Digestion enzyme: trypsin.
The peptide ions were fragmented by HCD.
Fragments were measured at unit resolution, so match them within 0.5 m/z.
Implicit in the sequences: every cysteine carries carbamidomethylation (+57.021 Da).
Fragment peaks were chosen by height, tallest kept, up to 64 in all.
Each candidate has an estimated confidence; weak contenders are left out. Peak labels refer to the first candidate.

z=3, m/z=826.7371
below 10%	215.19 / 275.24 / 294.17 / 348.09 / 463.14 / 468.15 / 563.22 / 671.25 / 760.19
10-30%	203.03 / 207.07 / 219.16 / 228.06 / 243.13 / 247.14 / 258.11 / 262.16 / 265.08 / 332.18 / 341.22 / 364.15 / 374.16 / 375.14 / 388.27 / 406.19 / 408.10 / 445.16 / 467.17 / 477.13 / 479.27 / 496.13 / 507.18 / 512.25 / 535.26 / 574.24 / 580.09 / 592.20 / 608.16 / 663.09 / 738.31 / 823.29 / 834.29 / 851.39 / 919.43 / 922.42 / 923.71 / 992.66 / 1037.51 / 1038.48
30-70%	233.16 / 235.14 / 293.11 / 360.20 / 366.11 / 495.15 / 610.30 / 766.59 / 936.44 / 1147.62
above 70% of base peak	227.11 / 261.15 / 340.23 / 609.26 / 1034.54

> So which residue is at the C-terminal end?
K = lysine.

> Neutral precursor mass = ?
Evaluating 3 × (m/z − 1.00728) gives 2477.189 Da.

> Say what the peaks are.
| m/z | ion |
|---|---|
| 203.03 | b2 |
| 348.09 | b3-H2O |
| 366.11 | b3 |
| 375.14 | y3 |
| 467.17 | a4 |
| 477.13 | b4-H2O |
| 495.15 | b4 |
| 496.13 | b4 isotope |
| 512.25 | y4 |
| 608.16 | b5 |
| 609.26 | y5 |
| 610.30 | y5 isotope |
| 738.31 | y6 |
| 766.59 | y13^2+ |
| 834.29 | b7 |
| 851.39 | y7 |
| 919.43 | a8 |
| 922.42 | y8 |
| 936.44 | y16^2+ |
| 992.66 | y17^2+ |
| 1037.51 | y9 |
| 1038.48 | y9 isotope |

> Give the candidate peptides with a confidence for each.
MAYELPELPYAYDALEPHIDK
Chance of being right: 0.99

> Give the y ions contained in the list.
y3, y4, y5, y6, y7, y8, y9, y13, y16 and y17.